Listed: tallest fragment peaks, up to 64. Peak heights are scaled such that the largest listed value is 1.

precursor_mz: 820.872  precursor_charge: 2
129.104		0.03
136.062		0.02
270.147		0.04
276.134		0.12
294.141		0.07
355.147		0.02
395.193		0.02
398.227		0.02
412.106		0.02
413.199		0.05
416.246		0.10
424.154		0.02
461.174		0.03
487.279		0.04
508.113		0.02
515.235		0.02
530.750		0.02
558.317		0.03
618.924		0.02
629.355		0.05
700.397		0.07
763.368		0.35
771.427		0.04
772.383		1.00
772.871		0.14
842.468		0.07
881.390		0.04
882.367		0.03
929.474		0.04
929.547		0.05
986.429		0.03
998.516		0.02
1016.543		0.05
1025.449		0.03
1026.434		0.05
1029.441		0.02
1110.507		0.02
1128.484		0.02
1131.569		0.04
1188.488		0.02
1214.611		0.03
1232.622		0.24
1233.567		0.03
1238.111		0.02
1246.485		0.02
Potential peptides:
- AEKT[Phospho]DSSAAAAAAPATK (likely)
- AEKTDSS[Phospho]AAAAAAPATK (unlikely)
The peaks do not settle the modification site.
Neutral mass: 1639.729 Da
Peaks accounted for (best match):
416.246	y4
487.279	y5
558.317	y6
629.355	y7
700.397	y8
771.427	y9
842.468	y10
998.516	y12-H2O
1016.543	y12
1131.569	y13
1214.611	y14-H3PO4

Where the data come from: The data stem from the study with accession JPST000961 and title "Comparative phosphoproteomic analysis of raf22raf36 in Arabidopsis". Organism: Arabidopsis thaliana. Digestion protease: trypsin. Acquisition instrument: TripleTOF 5600.